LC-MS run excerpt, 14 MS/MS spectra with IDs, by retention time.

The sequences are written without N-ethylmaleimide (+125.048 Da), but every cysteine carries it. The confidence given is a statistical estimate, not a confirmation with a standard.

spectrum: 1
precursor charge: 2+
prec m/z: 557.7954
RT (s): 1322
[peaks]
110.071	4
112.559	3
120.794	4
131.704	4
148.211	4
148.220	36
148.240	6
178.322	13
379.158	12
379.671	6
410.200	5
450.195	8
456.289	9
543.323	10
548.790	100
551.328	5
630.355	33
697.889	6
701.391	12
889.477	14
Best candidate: QPTSASSPAIR 0.99
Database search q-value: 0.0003 | Precursor neutral mass: 1113.576 Da
Assigned peaks: [(456.289, "y4"), (543.323, "y5"), (548.790, "prec-H2O^2"), (630.355, "y6"), (701.391, "y7"), (889.477, "y9")]

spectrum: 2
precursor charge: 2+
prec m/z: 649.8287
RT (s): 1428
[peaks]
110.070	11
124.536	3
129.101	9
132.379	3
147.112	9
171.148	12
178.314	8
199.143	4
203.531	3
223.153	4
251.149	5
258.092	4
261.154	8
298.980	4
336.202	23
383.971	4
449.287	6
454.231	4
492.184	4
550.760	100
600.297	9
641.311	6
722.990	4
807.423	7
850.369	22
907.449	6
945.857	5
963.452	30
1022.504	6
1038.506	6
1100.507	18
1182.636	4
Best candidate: VVHLNNETMNK 0.99
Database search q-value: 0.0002 | Precursor neutral mass: 1297.643 Da
Assigned peaks: [(110.070, "imm(H)"), (129.101, "y1-H2O"), (147.112, "y1"), (171.148, "a2"), (199.143, "b2"), (223.153, "internal HL-CO"), (251.149, "internal HL"), (261.154, "y2"), (336.202, "b3"), (449.287, "b4"), (454.231, "b8^2"), (550.760, "y9^2"), (600.297, "y10^2"), (641.311, "prec-NH3^2"), (850.369, "y7"), (907.449, "b8"), (963.452, "y8"), (1038.506, "b9"), (1100.507, "y9")]

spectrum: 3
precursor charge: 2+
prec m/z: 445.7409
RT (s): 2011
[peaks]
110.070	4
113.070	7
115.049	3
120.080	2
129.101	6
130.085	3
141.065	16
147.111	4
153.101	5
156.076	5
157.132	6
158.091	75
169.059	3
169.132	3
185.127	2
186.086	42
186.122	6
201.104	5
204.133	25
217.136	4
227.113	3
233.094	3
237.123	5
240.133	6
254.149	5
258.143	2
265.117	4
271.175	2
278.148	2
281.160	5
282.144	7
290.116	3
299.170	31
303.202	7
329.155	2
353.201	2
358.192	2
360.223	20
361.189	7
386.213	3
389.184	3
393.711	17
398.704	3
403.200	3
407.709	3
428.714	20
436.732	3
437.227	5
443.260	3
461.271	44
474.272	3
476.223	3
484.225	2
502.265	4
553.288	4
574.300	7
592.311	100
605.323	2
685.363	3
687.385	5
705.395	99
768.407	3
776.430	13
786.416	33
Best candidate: NALMTGVGK 0.99
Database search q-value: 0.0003 | Precursor neutral mass: 889.467 Da
Assigned peaks: [(129.101, "y1-H2O"), (130.085, "y1-NH3"), (147.111, "y1"), (157.132, "internal AL-CO"), (158.091, "a2"), (169.059, "b2-NH3"), (185.127, "internal AL"), (186.086, "b2"), (186.122, "y2-H2O"), (204.133, "y2"), (233.094, "internal MT"), (240.133, "internal TGV-H2O"), (258.143, "internal TGV"), (271.175, "a3"), (281.160, "b3-H2O"), (282.144, "b3-NH3"), (290.116, "internal MTG"), (299.170, "b3"), (303.202, "y3"), (353.201, "y7^2"), (360.223, "y4"), (389.184, "internal MTGV"), (403.200, "internal LMTG"), (436.732, "prec-H2O^2"), (437.227, "prec-NH3^2"), (443.260, "y5-H2O"), (461.271, "y5"), (574.300, "y6-H2O"), (592.311, "y6"), (687.385, "y7-H2O"), (705.395, "y7"), (776.430, "y8")]

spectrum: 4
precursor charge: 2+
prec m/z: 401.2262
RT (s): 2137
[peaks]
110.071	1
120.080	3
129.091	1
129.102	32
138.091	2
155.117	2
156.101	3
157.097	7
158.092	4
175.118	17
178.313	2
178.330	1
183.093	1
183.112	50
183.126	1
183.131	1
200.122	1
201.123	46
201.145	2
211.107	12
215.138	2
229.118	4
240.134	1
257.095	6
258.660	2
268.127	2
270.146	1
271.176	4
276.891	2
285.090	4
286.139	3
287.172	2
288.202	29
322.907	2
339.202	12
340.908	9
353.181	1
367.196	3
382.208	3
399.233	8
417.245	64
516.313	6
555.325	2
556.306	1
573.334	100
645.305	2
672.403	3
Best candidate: EVGVELR 0.99
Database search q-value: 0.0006 | Precursor neutral mass: 800.438 Da
Assigned peaks: [(129.102, "internal VG-CO"), (157.097, "internal VG"), (158.092, "y1-NH3"), (175.118, "y1"), (201.123, "a2"), (211.107, "b2-H2O"), (229.118, "b2"), (258.660, "y4^2"), (268.127, "b3-H2O"), (271.176, "y2-NH3"), (286.139, "b3"), (287.172, "y5^2"), (288.202, "y2"), (367.196, "b4-H2O"), (399.233, "y3-H2O"), (417.245, "y3"), (516.313, "y4"), (555.325, "y5-H2O"), (556.306, "y5-NH3"), (573.334, "y5"), (672.403, "y6")]

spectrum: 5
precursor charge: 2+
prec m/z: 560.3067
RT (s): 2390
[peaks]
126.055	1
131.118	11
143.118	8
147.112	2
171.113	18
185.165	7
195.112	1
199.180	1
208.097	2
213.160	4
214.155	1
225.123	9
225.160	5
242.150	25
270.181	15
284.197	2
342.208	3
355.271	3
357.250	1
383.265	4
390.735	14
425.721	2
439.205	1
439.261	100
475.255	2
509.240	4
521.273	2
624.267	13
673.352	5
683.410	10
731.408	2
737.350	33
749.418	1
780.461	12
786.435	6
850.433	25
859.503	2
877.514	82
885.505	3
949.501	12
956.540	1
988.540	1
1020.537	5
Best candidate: VAVIIDNM[+15.9949]TK 0.99
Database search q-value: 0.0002 | Precursor neutral mass: 1118.599 Da
Assigned peaks: [(143.118, "a2"), (147.112, "y1"), (171.113, "b2"), (270.181, "b3"), (284.197, "internal AVI"), (355.271, "a4"), (383.265, "b4"), (425.721, "y7^2"), (475.255, "y8^2"), (509.240, "y4"), (624.267, "y5"), (673.352, "y6-CH4SO"), (737.350, "y6"), (786.435, "y7-CH4SO"), (850.433, "y7"), (885.505, "y8-CH4SO"), (949.501, "y8"), (956.540, "y9-CH4SO"), (1020.537, "y9")]
Likely interfering peptide: LQPPPQTPLK (2+, m/z 559.83): b2 242.150, y3 357.250, y6 683.410, y7 780.461, y8 877.514

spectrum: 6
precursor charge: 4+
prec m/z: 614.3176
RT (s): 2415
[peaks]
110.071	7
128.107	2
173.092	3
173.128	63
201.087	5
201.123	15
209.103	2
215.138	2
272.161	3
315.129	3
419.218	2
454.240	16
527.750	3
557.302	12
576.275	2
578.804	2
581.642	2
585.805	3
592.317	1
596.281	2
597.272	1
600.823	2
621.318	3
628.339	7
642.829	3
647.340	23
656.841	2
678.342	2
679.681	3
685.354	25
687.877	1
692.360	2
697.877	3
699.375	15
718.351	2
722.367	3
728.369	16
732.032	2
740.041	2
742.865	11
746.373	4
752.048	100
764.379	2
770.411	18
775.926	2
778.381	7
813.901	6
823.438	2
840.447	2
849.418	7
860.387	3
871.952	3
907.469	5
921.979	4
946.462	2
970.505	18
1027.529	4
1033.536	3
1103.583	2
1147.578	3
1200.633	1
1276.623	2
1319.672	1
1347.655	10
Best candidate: SIAENPYERPPPPVHAAAPTSPR 0.99
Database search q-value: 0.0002 | Precursor neutral mass: 2453.241 Da
Assigned peaks: [(110.071, "imm(H)"), (173.092, "internal AE-CO"), (173.128, "a2"), (201.087, "internal AE"), (201.123, "b2"), (209.103, "internal HA"), (272.161, "b3"), (315.129, "internal AEN"), (454.240, "y9^2"), (557.302, "y5"), (592.317, "y12-NH3^2"), (600.823, "y12^2"), (628.339, "y6"), (647.340, "y18^3"), (685.354, "y19^3"), (697.877, "y14^2"), (699.375, "y7"), (728.369, "b21^3"), (752.048, "y21^3"), (770.411, "y8"), (775.926, "y15^2"), (840.447, "y16^2"), (907.469, "y9"), (921.979, "y17^2"), (970.505, "y18^2"), (1027.529, "y19^2"), (1103.583, "y11"), (1200.633, "y12")]

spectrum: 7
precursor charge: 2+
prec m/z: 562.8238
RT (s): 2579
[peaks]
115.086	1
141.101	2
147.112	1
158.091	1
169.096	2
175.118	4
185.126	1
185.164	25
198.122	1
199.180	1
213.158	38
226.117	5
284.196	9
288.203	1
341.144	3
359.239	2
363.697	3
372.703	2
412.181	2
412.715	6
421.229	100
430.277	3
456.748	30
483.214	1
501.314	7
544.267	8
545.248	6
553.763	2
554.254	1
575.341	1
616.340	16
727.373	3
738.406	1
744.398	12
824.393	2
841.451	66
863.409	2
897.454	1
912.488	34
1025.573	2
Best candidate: VLAPQDAAAIR 0.99
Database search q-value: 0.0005 | Precursor neutral mass: 1123.633 Da
Assigned peaks: [(141.101, "internal AP-CO"), (158.091, "y1-NH3"), (169.096, "internal AP"), (175.118, "y1"), (185.126, "internal LA"), (185.164, "a2"), (198.122, "internal PQ-CO"), (213.158, "b2"), (226.117, "internal PQ"), (284.196, "b3"), (288.203, "y2"), (341.144, "internal PQD"), (359.239, "y3"), (363.697, "y7-H2O^2"), (372.703, "y7^2"), (412.181, "internal APQD"), (412.715, "y8-NH3^2"), (421.229, "y8^2"), (430.277, "y4"), (456.748, "y9^2"), (501.314, "y5"), (554.254, "internal PQDAAA"), (616.340, "y6"), (727.373, "y7-NH3"), (744.398, "y7"), (841.451, "y8"), (912.488, "y9"), (1025.573, "y10")]

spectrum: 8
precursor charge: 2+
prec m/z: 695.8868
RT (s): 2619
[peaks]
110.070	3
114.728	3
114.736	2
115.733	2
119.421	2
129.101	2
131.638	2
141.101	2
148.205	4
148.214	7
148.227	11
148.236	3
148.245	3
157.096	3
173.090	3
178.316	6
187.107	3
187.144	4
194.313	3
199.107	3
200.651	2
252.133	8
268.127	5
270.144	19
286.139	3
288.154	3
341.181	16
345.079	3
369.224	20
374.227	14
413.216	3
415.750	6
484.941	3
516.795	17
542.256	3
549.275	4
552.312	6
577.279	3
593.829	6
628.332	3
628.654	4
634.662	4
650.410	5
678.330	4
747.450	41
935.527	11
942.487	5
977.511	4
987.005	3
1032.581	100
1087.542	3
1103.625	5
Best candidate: VSTAPSTPPALPPR 0.99
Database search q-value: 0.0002 | Precursor neutral mass: 1389.759 Da
Assigned peaks: [(173.090, "internal TA"), (187.107, "b2"), (199.107, "internal TP"), (268.127, "internal PST-H2O"), (270.144, "b3-H2O"), (286.139, "internal PST"), (288.154, "b3"), (341.181, "b4-H2O"), (369.224, "y3"), (374.227, "y7^2"), (415.750, "y8-H2O^2"), (516.795, "y10^2"), (552.312, "y11^2"), (593.829, "y12-H2O^2"), (747.450, "y7"), (935.527, "y9"), (1032.581, "y10"), (1103.625, "y11")]

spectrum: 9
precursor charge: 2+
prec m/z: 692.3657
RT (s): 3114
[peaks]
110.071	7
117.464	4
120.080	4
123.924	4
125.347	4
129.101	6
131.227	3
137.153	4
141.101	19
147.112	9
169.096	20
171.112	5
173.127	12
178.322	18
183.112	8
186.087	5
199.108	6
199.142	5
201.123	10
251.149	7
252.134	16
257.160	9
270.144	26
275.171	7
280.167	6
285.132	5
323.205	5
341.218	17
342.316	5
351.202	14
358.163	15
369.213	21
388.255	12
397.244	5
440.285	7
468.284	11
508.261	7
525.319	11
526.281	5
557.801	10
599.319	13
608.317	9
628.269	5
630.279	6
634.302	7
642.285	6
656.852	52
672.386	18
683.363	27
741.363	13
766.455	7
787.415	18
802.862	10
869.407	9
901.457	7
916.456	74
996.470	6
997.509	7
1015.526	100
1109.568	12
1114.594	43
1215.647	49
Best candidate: APTVVEDFHLQK 0.99
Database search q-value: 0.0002 | Precursor neutral mass: 1382.717 Da
Assigned peaks: [(110.071, "imm(H)"), (120.080, "imm(F)"), (129.101, "y1-H2O"), (141.101, "a2"), (147.112, "y1"), (169.096, "b2"), (171.112, "internal PT-CO"), (173.127, "internal TV-CO"), (183.112, "internal TV-H2O"), (199.108, "internal PT"), (201.123, "internal TV"), (251.149, "internal HL"), (252.134, "b3-H2O"), (257.160, "y2-H2O"), (270.144, "b3"), (275.171, "y2"), (341.218, "a4"), (351.202, "b4-H2O"), (369.213, "b4"), (388.255, "y3"), (397.244, "internal PTVV"), (440.285, "a5"), (468.284, "b5"), (508.261, "y8^2"), (525.319, "y4"), (526.281, "internal FHLQ"), (557.801, "y9^2"), (599.319, "y10-H2O^2"), (608.317, "y10^2"), (656.852, "y11^2"), (672.386, "y5"), (683.363, "prec-H2O^2"), (787.415, "y6"), (916.456, "y7"), (996.470, "b9"), (997.509, "y8-H2O"), (1015.526, "y8"), (1109.568, "b10"), (1114.594, "y9"), (1215.647, "y10")]

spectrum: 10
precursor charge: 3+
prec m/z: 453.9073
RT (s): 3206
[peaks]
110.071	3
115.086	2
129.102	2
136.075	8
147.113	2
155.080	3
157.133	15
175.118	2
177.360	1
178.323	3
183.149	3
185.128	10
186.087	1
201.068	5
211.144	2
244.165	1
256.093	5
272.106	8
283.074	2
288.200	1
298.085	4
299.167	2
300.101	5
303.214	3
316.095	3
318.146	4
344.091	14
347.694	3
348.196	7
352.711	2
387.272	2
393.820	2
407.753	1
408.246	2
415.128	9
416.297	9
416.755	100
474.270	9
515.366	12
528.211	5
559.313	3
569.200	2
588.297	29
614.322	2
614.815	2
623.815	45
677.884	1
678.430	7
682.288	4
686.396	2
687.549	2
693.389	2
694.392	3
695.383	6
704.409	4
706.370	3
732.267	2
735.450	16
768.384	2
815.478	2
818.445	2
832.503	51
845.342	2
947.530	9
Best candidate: IACDPGYVLRK 0.99
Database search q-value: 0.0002 | Precursor neutral mass: 1358.700 Da
Assigned peaks: [(129.102, "y1-H2O"), (136.075, "imm(Y)"), (147.113, "y1"), (155.080, "internal PG"), (157.133, "a2"), (185.128, "b2"), (272.106, "internal AC-CO"), (300.101, "internal AC"), (303.214, "y2"), (316.095, "internal CD-CO"), (318.146, "internal PGY"), (344.091, "internal CD"), (408.246, "y7-NH3^2"), (415.128, "internal ACD"), (416.297, "y3"), (416.755, "y7^2"), (474.270, "y8^2"), (515.366, "y4"), (528.211, "b4"), (588.297, "y9^2"), (614.815, "y10-H2O^2"), (623.815, "y10^2"), (678.430, "y5"), (682.288, "b6"), (686.396, "internal PGYVLR"), (735.450, "y6"), (815.478, "y7-NH3"), (832.503, "y7"), (845.342, "b7"), (947.530, "y8")]

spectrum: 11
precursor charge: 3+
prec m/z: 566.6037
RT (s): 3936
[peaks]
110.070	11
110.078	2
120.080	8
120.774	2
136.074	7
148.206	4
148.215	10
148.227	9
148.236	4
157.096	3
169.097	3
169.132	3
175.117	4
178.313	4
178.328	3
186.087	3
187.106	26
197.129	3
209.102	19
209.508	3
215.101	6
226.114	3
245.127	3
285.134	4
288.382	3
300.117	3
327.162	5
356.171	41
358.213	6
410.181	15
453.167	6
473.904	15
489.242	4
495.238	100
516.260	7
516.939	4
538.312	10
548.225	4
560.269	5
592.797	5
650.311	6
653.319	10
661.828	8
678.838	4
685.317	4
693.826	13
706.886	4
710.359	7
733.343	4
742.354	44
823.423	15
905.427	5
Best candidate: DVPSDM[+15.9949]TIGLHLCR 0.99
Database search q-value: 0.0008 | Precursor neutral mass: 1696.789 Da
Assigned peaks: [(110.070, "imm(H)"), (175.117, "y1"), (187.106, "a2"), (215.101, "b2"), (300.117, "internal PSD"), (327.162, "y4^2"), (495.238, "y12^3"), (516.260, "y3"), (592.797, "y9^2"), (650.311, "y10^2"), (653.319, "y4"), (661.828, "y11-CH4SO^2"), (685.317, "y11-NH3^2"), (693.826, "y11^2"), (710.359, "y12-CH4SO^2"), (733.343, "y12-H2O^2"), (742.354, "y12^2"), (823.423, "y6")]

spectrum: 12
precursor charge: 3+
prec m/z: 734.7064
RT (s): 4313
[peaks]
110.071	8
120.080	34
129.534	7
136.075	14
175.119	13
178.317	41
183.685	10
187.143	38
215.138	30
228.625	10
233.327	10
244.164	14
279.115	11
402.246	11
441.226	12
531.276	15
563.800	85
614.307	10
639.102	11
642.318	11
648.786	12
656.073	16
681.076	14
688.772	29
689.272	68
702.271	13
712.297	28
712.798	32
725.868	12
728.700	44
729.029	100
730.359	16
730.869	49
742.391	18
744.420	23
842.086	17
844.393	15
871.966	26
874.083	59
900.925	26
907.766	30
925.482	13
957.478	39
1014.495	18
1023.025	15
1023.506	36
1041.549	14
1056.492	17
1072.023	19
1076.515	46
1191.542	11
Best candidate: RATNLADRLDCDFALINR 0.90
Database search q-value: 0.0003 | Precursor neutral mass: 2201.097 Da
Assigned peaks: [(120.080, "imm(F)"), (175.119, "y1"), (402.246, "y3"), (441.226, "b8-NH3^2"), (563.800, "b10^2"), (728.700, "prec-H2O^3"), (729.029, "prec-NH3^3"), (730.869, "y11^2"), (742.391, "b7"), (844.393, "b14^2"), (900.925, "b15^2"), (957.478, "b16^2"), (1014.495, "b17^2"), (1023.506, "y17^2"), (1076.515, "y8"), (1191.542, "y9")]

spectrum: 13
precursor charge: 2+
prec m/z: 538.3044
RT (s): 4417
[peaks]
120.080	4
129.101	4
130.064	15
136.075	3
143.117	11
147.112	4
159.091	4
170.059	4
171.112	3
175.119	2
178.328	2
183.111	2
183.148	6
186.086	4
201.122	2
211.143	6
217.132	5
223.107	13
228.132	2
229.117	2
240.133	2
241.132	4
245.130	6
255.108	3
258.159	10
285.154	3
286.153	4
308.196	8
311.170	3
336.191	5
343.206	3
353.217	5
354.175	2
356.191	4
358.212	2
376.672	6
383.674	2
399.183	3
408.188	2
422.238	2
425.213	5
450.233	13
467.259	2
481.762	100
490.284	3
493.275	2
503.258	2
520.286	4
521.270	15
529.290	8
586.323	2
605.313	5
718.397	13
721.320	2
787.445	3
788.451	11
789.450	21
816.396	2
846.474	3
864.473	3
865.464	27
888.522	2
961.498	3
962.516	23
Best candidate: IPFLDITEK 0.99
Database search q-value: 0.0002 | Precursor neutral mass: 1074.594 Da
Assigned peaks: [(120.080, "imm(F)"), (129.101, "y1-H2O"), (147.112, "y1"), (183.148, "a2"), (201.122, "internal LD-CO"), (211.143, "b2"), (217.132, "internal PF-CO"), (229.117, "internal LD"), (245.130, "internal PF"), (358.212, "b3"), (481.762, "y8^2"), (490.284, "y4"), (586.323, "b5"), (605.313, "y5"), (718.397, "y6"), (865.464, "y7"), (962.516, "y8")]

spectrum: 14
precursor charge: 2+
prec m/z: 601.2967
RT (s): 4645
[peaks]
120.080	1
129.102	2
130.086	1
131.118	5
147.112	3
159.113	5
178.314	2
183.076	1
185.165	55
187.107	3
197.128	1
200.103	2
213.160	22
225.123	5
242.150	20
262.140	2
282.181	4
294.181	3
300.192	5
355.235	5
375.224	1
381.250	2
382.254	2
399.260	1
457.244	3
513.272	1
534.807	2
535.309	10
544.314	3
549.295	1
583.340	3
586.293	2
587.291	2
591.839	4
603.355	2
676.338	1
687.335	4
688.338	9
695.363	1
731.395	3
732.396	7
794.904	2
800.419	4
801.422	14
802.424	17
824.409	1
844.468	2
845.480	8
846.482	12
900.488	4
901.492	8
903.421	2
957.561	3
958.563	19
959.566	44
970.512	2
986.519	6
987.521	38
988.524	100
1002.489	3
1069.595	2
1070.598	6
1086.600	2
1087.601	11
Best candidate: AQVDFFEAFK 0.90
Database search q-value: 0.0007 | Precursor neutral mass: 1200.579 Da
Assigned peaks: [(120.080, "imm(F)"), (129.102, "y1-H2O"), (130.086, "y1-NH3"), (147.112, "y1"), (183.076, "b2-NH3"), (200.103, "b2"), (294.181, "y2"), (903.421, "y7"), (1002.489, "y8")]
Likely interfering peptide: LVSVLTEYFK (2+, m/z 599.84): b2 213.160, b3 300.192, b4 399.260, y3 457.244, y5 687.335, y6 800.419, y8 986.519

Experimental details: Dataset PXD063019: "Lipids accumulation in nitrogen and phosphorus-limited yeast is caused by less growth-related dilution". The study's record names Yarrowia lipolytica and Rhodotorula toruloides. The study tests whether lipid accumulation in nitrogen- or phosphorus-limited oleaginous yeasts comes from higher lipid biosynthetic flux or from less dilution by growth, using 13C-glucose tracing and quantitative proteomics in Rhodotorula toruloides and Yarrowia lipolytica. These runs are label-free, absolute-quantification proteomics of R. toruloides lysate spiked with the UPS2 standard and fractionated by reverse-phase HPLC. Protease: trypsin. Fragmentation: HCD.